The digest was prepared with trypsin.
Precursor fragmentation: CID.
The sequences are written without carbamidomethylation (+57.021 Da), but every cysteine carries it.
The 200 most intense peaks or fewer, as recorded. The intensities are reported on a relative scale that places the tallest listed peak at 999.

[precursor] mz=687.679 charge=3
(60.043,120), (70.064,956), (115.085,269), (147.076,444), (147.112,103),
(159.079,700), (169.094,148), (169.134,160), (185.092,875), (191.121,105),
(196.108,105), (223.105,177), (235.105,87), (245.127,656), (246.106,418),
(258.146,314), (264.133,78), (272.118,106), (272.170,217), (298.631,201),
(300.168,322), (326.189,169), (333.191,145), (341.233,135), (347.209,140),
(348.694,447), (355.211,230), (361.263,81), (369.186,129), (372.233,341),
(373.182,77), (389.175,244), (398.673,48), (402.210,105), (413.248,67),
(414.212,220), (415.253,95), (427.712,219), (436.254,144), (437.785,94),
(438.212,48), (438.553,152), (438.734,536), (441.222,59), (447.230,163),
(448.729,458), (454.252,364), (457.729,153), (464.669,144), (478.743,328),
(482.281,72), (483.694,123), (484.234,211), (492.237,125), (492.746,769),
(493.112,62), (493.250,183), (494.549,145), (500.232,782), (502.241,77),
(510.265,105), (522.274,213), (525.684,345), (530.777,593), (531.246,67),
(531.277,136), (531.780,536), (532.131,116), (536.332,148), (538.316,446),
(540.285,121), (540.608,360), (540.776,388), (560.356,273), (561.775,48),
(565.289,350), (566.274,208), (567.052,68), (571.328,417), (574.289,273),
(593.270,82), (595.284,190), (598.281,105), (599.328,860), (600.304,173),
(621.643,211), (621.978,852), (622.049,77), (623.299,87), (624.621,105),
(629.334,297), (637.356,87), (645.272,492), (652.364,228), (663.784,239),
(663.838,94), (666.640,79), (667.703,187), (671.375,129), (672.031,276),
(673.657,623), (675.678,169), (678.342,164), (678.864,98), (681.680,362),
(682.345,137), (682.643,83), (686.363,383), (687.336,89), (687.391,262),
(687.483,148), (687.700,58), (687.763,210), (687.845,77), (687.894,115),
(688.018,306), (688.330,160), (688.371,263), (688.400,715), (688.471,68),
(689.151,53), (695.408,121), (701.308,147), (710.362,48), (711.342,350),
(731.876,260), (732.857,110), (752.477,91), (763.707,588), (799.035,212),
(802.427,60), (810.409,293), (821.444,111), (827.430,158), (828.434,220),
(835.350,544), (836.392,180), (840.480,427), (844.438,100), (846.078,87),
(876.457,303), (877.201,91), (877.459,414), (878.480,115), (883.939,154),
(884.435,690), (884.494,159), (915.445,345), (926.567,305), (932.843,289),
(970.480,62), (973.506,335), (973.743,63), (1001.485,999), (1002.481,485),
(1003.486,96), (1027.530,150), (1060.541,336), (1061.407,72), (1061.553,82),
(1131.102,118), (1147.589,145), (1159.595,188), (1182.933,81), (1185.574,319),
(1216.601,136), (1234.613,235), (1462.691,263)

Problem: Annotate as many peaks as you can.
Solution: b9 (1001.485) | imm P (70.064) | b5 (599.328) | y9(2+) (530.777) | y7(2+) (438.734) | b9 M+1 (1002.481) | b8-H2O(2+) (448.729) | b6(2+) (348.694) | b10-H2O(2+) (540.776) | parent-H2O(3+) (681.680) | y10-H2O(2+) (565.289) | y9 (1060.541) | b5(2+) (300.168) | b11 (1185.574) | y7 (876.457) | b7-NH3 (810.409) | y10(2+) (574.289) | y13 (1462.691) | y11 (1234.613) | b3 (355.211) | b7(2+) (414.212) | y4 (595.284) | b7 (827.430) | b8(2+) (457.729) | y10 (1147.589) | y2 (333.191) | y11-H2O (1216.601) | y9(2+) M+1 (531.277) | b9-H2O(2+) (492.237) | imm S (60.043) | y1 (147.112) | b9 M+2 (1003.486) | y9 M+1 (1061.553)

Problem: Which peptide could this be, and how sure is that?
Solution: RPTPFPMSSPSPALDFWK
Posterior probability: 99%